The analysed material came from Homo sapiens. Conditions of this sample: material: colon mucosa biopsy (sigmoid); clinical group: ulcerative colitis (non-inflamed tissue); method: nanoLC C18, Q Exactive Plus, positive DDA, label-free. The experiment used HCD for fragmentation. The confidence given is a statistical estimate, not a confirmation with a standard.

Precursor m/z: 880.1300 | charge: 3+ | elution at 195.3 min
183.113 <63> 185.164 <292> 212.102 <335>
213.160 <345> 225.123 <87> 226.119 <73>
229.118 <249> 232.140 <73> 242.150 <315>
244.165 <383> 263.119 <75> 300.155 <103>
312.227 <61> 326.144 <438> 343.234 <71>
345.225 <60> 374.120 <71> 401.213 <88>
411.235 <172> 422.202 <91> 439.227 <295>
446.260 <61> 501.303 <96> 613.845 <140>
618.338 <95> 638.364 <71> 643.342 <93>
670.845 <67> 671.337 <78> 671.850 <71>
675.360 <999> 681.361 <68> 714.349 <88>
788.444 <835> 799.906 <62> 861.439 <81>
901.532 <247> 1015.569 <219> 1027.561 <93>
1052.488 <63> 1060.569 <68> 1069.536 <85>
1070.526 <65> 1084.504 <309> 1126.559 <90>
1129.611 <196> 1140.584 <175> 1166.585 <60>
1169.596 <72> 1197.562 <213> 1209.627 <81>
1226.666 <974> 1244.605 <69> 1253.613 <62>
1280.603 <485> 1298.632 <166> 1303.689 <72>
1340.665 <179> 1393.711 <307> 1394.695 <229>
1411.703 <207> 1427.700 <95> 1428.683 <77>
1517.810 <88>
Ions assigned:
232.140 → y2+
345.225 → y3+
618.338 → y5+
675.360 → y6+
788.444 → y7+
901.532 → y8+
1015.569 → y9+
1129.611 → y10+
1226.666 → y11+
229.118 → b2+
300.155 → b3+
1197.562 → b11+
1298.632 → b12+
1411.703 → b13+
1209.627 → y11-NH3+
1280.603 → b12-H2O+
212.102 → internal-PN
326.144 → internal-PNN
439.227 → internal-IPNN
Call: LDASTQTTHELTIPNNLIGC[Carbamidomethyl]IIGR as its M+1 isotope (prob. 90%)
Modified residues: carbamidomethylation on C20; Monoisotopic mass: 2636.3592 Da; From protein: Poly(rC)-binding protein 1 (PCBP1, Q15365); Taxon: Homo sapiens; Measured neutral mass: 2637.368 Da (M+1 peak)